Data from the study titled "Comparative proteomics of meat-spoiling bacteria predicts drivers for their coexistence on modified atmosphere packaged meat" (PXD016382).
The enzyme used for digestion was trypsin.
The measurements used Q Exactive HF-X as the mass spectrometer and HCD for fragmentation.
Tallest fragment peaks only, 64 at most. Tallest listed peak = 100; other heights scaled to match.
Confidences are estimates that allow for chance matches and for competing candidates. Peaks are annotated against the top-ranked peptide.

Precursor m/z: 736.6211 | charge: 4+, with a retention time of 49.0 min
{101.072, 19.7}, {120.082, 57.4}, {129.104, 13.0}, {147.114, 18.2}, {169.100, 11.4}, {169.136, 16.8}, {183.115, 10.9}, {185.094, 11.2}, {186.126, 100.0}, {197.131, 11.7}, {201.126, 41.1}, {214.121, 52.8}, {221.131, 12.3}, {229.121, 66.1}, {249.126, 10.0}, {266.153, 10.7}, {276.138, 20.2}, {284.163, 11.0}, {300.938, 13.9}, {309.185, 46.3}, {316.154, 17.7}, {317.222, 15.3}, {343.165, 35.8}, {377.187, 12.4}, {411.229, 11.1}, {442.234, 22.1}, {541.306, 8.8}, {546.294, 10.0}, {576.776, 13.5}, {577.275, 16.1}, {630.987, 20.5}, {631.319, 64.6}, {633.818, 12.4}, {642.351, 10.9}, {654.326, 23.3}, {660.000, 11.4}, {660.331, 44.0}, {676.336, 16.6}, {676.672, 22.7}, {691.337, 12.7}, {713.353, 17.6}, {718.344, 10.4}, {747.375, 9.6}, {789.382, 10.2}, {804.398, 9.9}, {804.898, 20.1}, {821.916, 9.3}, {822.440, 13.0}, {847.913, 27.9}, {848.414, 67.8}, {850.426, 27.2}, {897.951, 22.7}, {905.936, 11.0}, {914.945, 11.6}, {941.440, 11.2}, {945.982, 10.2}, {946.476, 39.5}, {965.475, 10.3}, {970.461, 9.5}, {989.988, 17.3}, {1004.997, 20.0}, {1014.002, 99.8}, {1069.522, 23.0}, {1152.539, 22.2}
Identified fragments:
101.072,immonium Q
120.082,immonium F
129.104,y1-H2O
147.114,y1
186.126,a2
201.126,y2-NH3
214.121,b2
343.165,b3
377.187,int. TFQ
442.234,b4
541.306,b5
642.351,b6
676.336,y18 3+
676.672,y18 3+ isotope
821.916,y14 2+
822.440,y7
850.426,y15 2+
905.936,y16-H2O 2+
914.945,y16 2+
965.475,y17 2+
1004.997,y18-H2O 2+
1014.002,y18 2+
1069.522,y19-NH3 2+
Candidate: NVEVVTFQPTEGPDDLDKHYQEALAK - very likely, 90%
Modifications: none
Chemical formula: C130H199N33O45
Calculated monoisotopic mass: 2942.4298 Da
Bonds covered: 12 of 25
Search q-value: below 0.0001
Observed mass: 2942.455 Da
Stretches of unproven order: N1-V2, F7-Q8, P13-H19, Y20-A25